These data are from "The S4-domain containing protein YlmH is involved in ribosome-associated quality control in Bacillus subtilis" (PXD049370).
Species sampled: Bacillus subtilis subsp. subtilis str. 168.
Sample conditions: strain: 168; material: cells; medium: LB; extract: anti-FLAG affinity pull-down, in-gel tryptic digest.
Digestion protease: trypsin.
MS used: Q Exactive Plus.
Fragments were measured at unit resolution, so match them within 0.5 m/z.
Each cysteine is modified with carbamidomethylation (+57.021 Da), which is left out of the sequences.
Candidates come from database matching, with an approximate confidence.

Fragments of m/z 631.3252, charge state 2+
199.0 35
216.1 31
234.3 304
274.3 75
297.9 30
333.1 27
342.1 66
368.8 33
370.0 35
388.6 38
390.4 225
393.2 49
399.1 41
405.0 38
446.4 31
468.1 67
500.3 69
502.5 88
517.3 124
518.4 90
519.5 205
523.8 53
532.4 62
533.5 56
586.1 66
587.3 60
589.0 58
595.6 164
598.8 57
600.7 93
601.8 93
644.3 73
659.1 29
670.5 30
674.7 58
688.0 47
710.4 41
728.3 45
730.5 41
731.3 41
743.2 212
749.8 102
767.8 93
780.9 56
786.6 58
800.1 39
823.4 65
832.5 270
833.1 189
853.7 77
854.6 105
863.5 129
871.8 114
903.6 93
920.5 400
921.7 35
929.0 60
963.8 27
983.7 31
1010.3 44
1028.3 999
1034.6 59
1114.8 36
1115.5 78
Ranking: {"(fo)-SLLGNMVEGVSK": 0.90}
PTMs: formylation on the N-terminus
Elemental formula: C53H92N14O19S
Calculated mass: 1260.6384 Da
Precursor error: -2.0 ppm
Explained intensity: 49%
Bond coverage: 9 of 11
Protein's organism: Bacillus subtilis
Neutral mass: 1260.636 Da
Residues the ladder does not order: S1-L2, S11-K12
Identified fragments:
199.0 35 ?
216.1 31 ?
234.3 304 y2+
274.3 75 ?
297.9 30 ?
333.1 27 y3+
342.1 66 ?
368.8 33 ?
370.0 35 ?
388.6 38 ?
390.4 225 y4+
393.2 49 ?
399.1 41 ?
405.0 38 ?
446.4 31 ?
468.1 67 ?
500.3 69 ?
502.5 88 ?
517.3 124 y10++
518.4 90 ?
519.5 205 y5+
523.8 53 ?
532.4 62 ?
533.5 56 ?
586.1 66 ?
587.3 60 ?
589.0 58 ?
595.6 164 ?
598.8 57 ?
600.7 93 ?
601.8 93 ?
644.3 73 b6+
659.1 29 ?
670.5 30 ?
674.7 58 ?
688.0 47 ?
710.4 41 ?
728.3 45 ?
730.5 41 ?
731.3 41 ?
743.2 212 b7+
749.8 102 y7+
767.8 93 ?
780.9 56 ?
786.6 58 ?
800.1 39 ?
823.4 65 ?
832.5 270 ?
833.1 189 ?
853.7 77 ?
854.6 105 b8-H2O+
863.5 129 y8+
871.8 114 ?
903.6 93 y9-NH3+
920.5 400 y9+
921.7 35 y9+ iso1
929.0 60 ?
963.8 27 ?
983.7 31 ?
1010.3 44 ?
1028.3 999 b10+
1034.6 59 ?
1114.8 36 ?
1115.5 78 ?